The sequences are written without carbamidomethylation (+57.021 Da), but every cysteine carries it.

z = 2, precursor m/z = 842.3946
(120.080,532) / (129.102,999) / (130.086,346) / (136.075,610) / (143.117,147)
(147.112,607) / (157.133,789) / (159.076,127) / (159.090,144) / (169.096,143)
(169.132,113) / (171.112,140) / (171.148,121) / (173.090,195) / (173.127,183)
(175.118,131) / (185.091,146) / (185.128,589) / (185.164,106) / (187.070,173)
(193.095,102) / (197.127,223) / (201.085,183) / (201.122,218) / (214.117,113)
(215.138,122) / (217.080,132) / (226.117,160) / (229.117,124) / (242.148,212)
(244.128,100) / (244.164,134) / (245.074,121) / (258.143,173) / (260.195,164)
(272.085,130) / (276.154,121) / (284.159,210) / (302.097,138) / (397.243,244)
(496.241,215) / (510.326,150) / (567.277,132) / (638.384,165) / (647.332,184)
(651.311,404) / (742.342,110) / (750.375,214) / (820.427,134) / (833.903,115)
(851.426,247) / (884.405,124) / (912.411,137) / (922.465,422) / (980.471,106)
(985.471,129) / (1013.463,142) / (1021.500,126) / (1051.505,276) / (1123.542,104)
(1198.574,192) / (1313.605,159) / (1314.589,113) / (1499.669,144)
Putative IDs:
1. ALGEDFEATVGCSTVK [high, 99%]
Modified residues: only the fixed ones | Molecular formula: C71H114N18O27S | Backbone bonds with an ion: 10 of 15 | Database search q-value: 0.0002 | Measured neutral mass: 1682.775 Da | Order taken from the database: A1-L2, G11-V15
Ion assignments:
(120.080,532) imm(F) / (129.102,999) y1-H2O / (130.086,346) y1-NH3 / (136.075,610) none / (143.117,147) none
(147.112,607) y1 / (157.133,789) a2 / (159.076,127) none / (159.090,144) none / (169.096,143) none
(169.132,113) none / (171.112,140) none / (171.148,121) none / (173.090,195) none / (173.127,183) none
(175.118,131) none / (185.091,146) none / (185.128,589) b2 / (185.164,106) none / (187.070,173) none
(193.095,102) none / (197.127,223) none / (201.085,183) none / (201.122,218) none / (214.117,113) none
(215.138,122) none / (217.080,132) none / (226.117,160) none / (229.117,124) none / (242.148,212) b3
(244.128,100) none / (244.164,134) none / (245.074,121) none / (258.143,173) TVG internal / (260.195,164) none
(272.085,130) none / (276.154,121) none / (284.159,210) none / (302.097,138) GED internal / (397.243,244) none
(496.241,215) none / (510.326,150) none / (567.277,132) none / (638.384,165) none / (647.332,184) none
(651.311,404) y6 / (742.342,110) none / (750.375,214) y7 / (820.427,134) none / (833.903,115) none
(851.426,247) y8 / (884.405,124) none / (912.411,137) none / (922.465,422) y9 / (980.471,106) none
(985.471,129) none / (1013.463,142) none / (1021.500,126) none / (1051.505,276) y10 / (1123.542,104) none
(1198.574,192) y11 / (1313.605,159) y12 / (1314.589,113) none / (1499.669,144) y14

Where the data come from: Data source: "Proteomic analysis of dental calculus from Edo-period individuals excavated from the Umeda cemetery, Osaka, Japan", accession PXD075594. Palaeoproteomic analysis of dental calculus from premodern commoners buried in an urban cemetery, used to identify dietary proteins and assess the accessibility of food items. Calculus from each individual was extracted separately, and EDTA and pellet fractions were analysed by LC-MS/MS alongside bone collagen stable isotope analysis. Calculus (<10 mg) decalcified with EDTA (Tryps-IN protocol); EDTA supernatant and washed pellet fractions digested with trypsin and Lys-C, C18 StageTip cleanup; LC-MS/MS on Orbitrap Q Exactive Plus. Recorded for this sample: organism: Homo sapiens; material: dental calculus (archaeological). The proteins underwent trypsin digestion. Fragmentation by HCD; spectra measured on Q Exactive Plus.